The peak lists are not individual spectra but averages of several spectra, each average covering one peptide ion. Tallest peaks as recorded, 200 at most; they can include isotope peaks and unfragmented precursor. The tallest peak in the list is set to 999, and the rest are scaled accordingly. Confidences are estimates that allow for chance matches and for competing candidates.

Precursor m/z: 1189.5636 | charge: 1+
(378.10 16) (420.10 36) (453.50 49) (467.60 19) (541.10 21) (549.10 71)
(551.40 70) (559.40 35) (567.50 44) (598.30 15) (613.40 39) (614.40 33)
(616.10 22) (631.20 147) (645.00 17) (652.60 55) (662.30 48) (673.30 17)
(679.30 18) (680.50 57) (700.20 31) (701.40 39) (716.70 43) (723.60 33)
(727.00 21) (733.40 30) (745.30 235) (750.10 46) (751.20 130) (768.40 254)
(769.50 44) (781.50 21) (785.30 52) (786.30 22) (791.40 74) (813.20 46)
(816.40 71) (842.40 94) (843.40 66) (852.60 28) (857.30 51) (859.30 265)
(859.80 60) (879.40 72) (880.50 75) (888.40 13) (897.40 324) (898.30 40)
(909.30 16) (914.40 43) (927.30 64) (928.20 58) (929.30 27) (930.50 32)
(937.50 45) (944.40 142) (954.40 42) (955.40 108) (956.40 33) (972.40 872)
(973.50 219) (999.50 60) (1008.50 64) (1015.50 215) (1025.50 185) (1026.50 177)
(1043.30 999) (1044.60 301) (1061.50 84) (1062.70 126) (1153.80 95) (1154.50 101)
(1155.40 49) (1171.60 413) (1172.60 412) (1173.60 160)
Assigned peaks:
ion	m/z
b8	1043.30
b7	972.40
precursor-H2O	1171.60
y7	897.40
b6	859.30
y6	768.40
b5	745.30
b7 M+1	973.50
a8	1015.50
b8-H2O	1025.50
y5	631.20
a7	944.40
y6 M+1	769.50
b7-H2O	954.40
y7 M+1	898.30
Rank 1: YEEHWNLAK
Probability: 99%
Elemental formula: C55H76N14O16 | Backbone bonds with an ion: 7 of 8 | Protein's organism: Escherichia coli | Residues whose order the peaks leave open: Y1-E2

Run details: This one is from Escherichia coli. Fragmented using CID. Fragment masses are of low resolution, good to about 0.5 m/z.